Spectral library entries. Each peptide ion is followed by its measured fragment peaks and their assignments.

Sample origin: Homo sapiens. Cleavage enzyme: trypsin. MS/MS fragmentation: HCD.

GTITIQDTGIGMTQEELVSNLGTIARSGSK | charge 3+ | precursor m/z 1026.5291
<peaks>
187.144/33.7 (TI-CO internal)
197.128/18.3 (TI-H2O internal)
215.139/29.6 (TI internal)
244.092/10.6 (QD internal)
254.149/42.3 (b3-H2O+)
272.160/19.5 (b3+)
337.187/24.0
355.197/100.0 (b4-H2O+)
373.208/66.9 (b4+)
440.286/9.3
450.271/30.8
468.281/44.7 (b5-H2O+)
486.291/12.1 (b5+)
534.299/9.2 (y5+)
595.830/11.0 (y12++)
605.336/19.3 (y6+)
876.488/32.6 (y9+)
945.496/18.3 (y18++)
989.568/11.1 (y10+)
1011.023/15.4 (y19++)
1039.530/97.2 (y20++)
1096.073/21.1 (y21++)
1103.613/13.0 (y11+)
1124.582/52.0 (y22++)
1175.108/62.5 (y23++)
1190.651/52.0 (y12+)
1223.624/9.0 (y24-H2O++)
1224.119/16.3 (y24-NH3++)
1224.603/9.0
1232.624/72.1 (y24++)
1279.137/12.2
1287.669/18.3
1288.142/80.4 (y25-NH3++)
1289.707/23.9 (y13+)
1296.654/79.2 (y25++)
1353.196/31.1 (y26++)
1402.807/13.3 (y14+)
1403.724/27.0 (y27++)
1660.882/11.4 (y16+)
1890.019/8.9 (y18+)
</peaks>
Est. probability: 0.99

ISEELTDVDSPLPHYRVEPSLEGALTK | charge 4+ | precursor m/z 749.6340
<peaks>
102.055/13.4 (immonium E)
129.102/13.3 (y1-H2O+)
147.113/13.6 (y1+)
173.128/28.7 (a2+)
183.113/13.9 (b2-H2O+)
187.108/10.8
189.087/15.4 (SE-CO internal)
199.071/9.2 (SE-H2O internal)
201.123/28.8 (b2+)
215.139/17.0 (LT internal)
217.082/42.7 (SE internal)
240.098/11.3
243.134/9.4 (EL internal)
248.160/15.5 (y2+)
259.092/21.8 (EE internal)
288.101/10.4
312.154/23.2 (b3-H2O+)
330.167/13.7 (b3+)
346.124/39.4 (SEE internal)
441.198/11.9 (b4-H2O+)
459.208/33.2 (b4+)
489.304/11.0 (y5+)
560.262/10.3
566.305/16.1 (y15+++)
665.361/18.6 (y18+++)
731.897/9.3 (y13++)
736.726/10.7 (y20+++)
775.067/9.6 (y21+++)
800.427/8.9 (y14++)
808.753/25.7 (y22+++)
832.446/15.2
848.953/100.0 (y15++)
905.498/10.1 (y16++)
915.513/22.5 (y9+)
954.021/70.9 (y17++)
997.538/60.7 (y18++)
1055.052/74.8 (y19++)
1104.585/24.2 (y20++)
1162.100/29.5 (y21++)
1212.626/30.0 (y22++)
</peaks>
Est. probability: 0.99

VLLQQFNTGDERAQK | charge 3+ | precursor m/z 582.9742
<peaks>
101.071/10.8 (immonium Q)
120.081/10.3 (immonium F)
129.102/16.1 (y1-H2O+)
130.086/6.8 (y1-NH3+)
131.118/15.7
147.113/9.7 (y1+)
185.164/100.0 (a2+)
199.180/12.5
213.159/70.9 (b2+)
225.123/8.4
240.097/7.5
242.149/36.0 (LQ internal)
257.124/8.4 (QQ internal)
316.179/9.4 (y5++)
370.207/10.6 (LQQ internal)
452.727/5.9 (y8++)
468.558/6.1
509.746/10.4 (y9++)
533.552/7.0
629.793/7.5
630.286/6.7
631.352/23.9 (y5+)
638.301/19.0 (y11-H2O++)
638.800/40.0 (y11-NH3++)
647.313/29.3 (y11++)
678.031/6.0
693.824/9.7
694.316/14.8
702.335/26.1 (y12-H2O++)
702.829/54.2 (y12-NH3++)
711.340/22.3 (y12++)
750.366/8.9
759.370/6.7 (y13-NH3++)
767.881/47.3 (y13++)
803.396/22.6 (y7+)
824.424/10.5 (y14++)
904.445/19.4 (y8+)
1018.488/23.6 (y9+)
1165.551/23.6 (y10+)
1293.615/15.4 (y11+)
</peaks>
Est. probability: 0.99

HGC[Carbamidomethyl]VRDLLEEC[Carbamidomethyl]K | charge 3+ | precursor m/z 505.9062
<peaks>
101.071/10.0
102.055/17.4 (immonium E)
110.072/100.0 (immonium H)
120.081/31.4
129.102/84.9 (y1-H2O+)
130.086/53.5 (y1-NH3+)
133.043/26.8 (immonium C(cam))
136.076/62.2
147.113/50.2 (y1+)
157.097/13.0
159.091/10.0
175.108/14.5
185.092/19.3
185.165/36.1
195.088/16.6 (b2+)
199.180/10.5
201.123/12.0
203.103/9.9
207.112/10.0
213.160/15.9
307.143/37.2 (y2+)
310.175/10.4
341.219/21.9
363.160/14.1 (b6++)
419.703/17.6 (b7++)
459.779/13.4
476.244/20.2 (b8++)
500.621/9.9
540.765/42.3 (b9++)
591.302/14.0
605.287/41.9 (b10++)
619.385/14.6
629.829/14.3
638.344/15.5
669.396/11.3
689.825/36.1 (y11++)
798.435/40.5
807.459/16.0
943.462/11.0
1072.509/12.6
</peaks>
Est. probability: 0.99